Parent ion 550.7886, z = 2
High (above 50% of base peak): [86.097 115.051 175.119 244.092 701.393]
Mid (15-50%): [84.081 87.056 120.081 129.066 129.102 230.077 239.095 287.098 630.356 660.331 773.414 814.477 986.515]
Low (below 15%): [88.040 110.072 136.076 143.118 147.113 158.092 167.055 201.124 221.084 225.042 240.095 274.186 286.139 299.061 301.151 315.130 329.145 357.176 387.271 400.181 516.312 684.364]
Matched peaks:
  86.097 imm(L/I)
  87.056 a1
  88.040 imm(D)
  115.051 b1
  158.092 y1-NH3
  175.119 y1
  244.092 int. NE
  274.186 y2
  286.139 int. GDL
  287.098 b3
  315.130 int. ANE
  357.176 int. NEL
  387.271 y3
  400.181 b4
  516.312 y4
  630.356 y5
  684.364 y6-NH3
  701.393 y6
  814.477 y7
  986.515 y9
Proposed peptide: (carb)-AGDLANELVR, probability 99%
PTMs: carbamylation on the N-terminus
Elemental formula: C45H77N15O17
Calculated monoisotopic mass: 1099.5622 Da
Precursor mass error: +0.4 ppm
Explained intensity: 67%
Bond coverage: 8 of 9
Order not fixed by the main ion series: G2-D3

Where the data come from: Organism(s): Homo sapiens. Conditions of this sample: material: lung tissue; clinical group: adjacent non-tumor lung; method: label-free LC-MS/MS, Q Exactive, basic reversed-phase fractionation; fraction: bRPLC fraction 08. The sample was digested using trypsin. Spectra were acquired by HCD fragmentation.